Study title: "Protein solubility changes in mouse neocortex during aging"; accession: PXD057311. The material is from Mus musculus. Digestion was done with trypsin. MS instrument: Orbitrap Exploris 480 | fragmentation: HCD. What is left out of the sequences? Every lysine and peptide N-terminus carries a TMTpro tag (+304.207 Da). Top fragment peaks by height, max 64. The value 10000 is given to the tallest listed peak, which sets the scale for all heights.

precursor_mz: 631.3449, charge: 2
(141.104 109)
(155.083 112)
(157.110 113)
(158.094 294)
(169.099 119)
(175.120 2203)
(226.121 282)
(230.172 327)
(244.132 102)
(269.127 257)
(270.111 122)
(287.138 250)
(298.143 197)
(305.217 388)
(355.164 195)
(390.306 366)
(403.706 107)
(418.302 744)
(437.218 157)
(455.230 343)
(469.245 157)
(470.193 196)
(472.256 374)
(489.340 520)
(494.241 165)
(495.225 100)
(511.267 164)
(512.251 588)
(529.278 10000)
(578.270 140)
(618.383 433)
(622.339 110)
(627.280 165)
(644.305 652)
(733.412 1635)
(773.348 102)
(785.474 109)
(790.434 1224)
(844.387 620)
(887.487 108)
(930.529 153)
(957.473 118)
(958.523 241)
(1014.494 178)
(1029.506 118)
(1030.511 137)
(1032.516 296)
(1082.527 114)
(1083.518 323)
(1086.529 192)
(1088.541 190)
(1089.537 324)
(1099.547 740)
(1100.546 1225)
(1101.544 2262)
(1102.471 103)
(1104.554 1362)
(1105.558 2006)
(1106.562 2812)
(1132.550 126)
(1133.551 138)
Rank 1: LAEDGPAER
ID confidence: 0.99
Molecular formula: C47[13C]7H89N13[15N]2O19 | Error: +9.3 ppm | Bonds covered: 8 of 8 | Protein's organism: Mus musculus | Observed mass: 1260.675 Da | Residues whose order the peaks leave open: none
Ion assignments: 529.278 (y5+), 175.120 (y1+), 733.412 (b4+), 790.434 (b5+), 418.302 (b1+), 644.305 (y6+), 844.387 (y8+), 512.251 (y5-NH3+), 489.340 (b2+), 618.383 (b3+), 305.217 (whole tag), 472.256 (y4+), 390.306 (a1+), 455.230 (y4-NH3+), 158.094 (y1-NH3+), 226.121 (int. GPA), 287.138 (y2-NH3+), 958.523 (b7+), 298.143 (int. PAE), 355.164 (int. GPAE), 627.280 (y6-NH3+), 511.267 (y5-H2O+), 930.529 (a7+), 270.111 (int. DGP), 169.099 (int. PA), 157.110 (y1-H2O+), 155.083 (int. GP), 622.339 (parent-H2O++), 141.104 (int. PA-CO), 887.487 (b6+), 773.348 (y7+)